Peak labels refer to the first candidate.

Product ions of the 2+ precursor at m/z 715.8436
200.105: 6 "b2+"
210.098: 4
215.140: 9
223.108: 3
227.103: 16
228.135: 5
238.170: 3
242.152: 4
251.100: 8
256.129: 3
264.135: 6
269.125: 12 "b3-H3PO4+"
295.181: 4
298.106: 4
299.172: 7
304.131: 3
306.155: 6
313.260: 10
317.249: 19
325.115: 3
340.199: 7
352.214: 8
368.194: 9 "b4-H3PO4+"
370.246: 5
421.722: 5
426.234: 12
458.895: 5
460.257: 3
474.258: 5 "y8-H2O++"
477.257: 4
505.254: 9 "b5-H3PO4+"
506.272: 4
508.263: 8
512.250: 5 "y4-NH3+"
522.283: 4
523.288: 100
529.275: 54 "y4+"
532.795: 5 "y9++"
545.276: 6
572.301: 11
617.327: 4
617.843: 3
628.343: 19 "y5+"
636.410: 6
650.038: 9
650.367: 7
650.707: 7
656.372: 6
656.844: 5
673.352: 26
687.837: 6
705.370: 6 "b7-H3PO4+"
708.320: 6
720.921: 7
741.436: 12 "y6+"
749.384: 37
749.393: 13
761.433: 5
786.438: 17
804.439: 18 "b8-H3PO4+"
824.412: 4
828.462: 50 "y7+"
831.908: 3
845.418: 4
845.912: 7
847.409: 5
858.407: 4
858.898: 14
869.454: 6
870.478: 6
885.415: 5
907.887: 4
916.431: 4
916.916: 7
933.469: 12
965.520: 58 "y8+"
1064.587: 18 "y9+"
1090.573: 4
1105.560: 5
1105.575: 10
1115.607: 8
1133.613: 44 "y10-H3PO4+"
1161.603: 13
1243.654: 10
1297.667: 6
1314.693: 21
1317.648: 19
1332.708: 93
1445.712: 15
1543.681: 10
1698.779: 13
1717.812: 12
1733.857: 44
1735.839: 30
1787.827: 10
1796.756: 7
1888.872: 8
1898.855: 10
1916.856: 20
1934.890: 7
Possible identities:
1. AQS[Phospho]VHSLVPQER	very strong, 99%
Theoretical neutral mass: 1429.6715 Da; Precursor error: +0.8 ppm; Cleavages seen: 7 of 11; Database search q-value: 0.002; Protein match: Mitogen-activated protein kinase-binding protein 1 (MAPKBP1, O60336); Residues whose order the peaks leave open: A1-Q2, P9-R12

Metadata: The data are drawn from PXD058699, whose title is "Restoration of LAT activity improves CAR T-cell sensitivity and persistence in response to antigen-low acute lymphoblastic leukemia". Sample species: Homo sapiens. Cleavage enzyme: trypsin. MS/MS acquired on Q Exactive HF-X. Note that fragments of known charge are reported as if singly charged.